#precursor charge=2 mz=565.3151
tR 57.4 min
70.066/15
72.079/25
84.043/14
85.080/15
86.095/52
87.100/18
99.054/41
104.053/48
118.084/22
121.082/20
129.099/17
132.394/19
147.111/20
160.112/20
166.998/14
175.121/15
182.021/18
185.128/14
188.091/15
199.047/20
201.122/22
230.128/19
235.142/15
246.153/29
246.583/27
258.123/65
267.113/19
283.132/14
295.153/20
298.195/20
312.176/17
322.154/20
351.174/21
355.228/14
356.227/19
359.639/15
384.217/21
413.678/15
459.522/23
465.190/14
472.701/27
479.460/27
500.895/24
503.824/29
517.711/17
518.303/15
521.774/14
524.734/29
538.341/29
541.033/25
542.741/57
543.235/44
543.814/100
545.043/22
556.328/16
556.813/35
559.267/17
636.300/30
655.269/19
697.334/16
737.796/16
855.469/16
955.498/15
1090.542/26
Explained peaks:
- y1 +R, 175.121
- y2 +H, 312.176
- y4 +LI, 538.341
- y5++ +K[Carbamyl], 355.228
- b2 +AW, 258.123
- b7, 955.498
- y2-NH3, 295.153
- y6-NH3, 855.469
- a2, 230.128
- prec-NH3++, 556.813
- immonium L/I, 86.095
Peptide call: AWYK[Carbamyl]LIHR (prob. 85%) or other (prob. 15%)
Modified residues: carbamylation on K4; Molecular formula: C54H80N16O11; Theoretical neutral mass: 1128.6192 Da; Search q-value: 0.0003; Protein match: Catalase-peroxidase (perA, I3R5Q4); Observed mass: 1128.616 Da; Order not shown by the fragments: A1-W2

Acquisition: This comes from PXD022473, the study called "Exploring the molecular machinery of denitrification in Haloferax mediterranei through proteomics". Sample from Haloferax mediterranei ATCC 33500. The sample: strain: R-4 (ATCC 33500); material: membrane fraction (detergent micelles); genotype: wild type; treatment: anaerobic with 50 mM nitrate (denitrifying); time: 6 days anaerobic incubation; medium: 20% salt water with 0.5% yeast extract; extract: Triton X-100 solubilised membrane proteins; method: reversed-phase peptide LC, positive ESI QTOF, Auto MS/MS. Protein cleavage by trypsin. Fragmentation method: CID.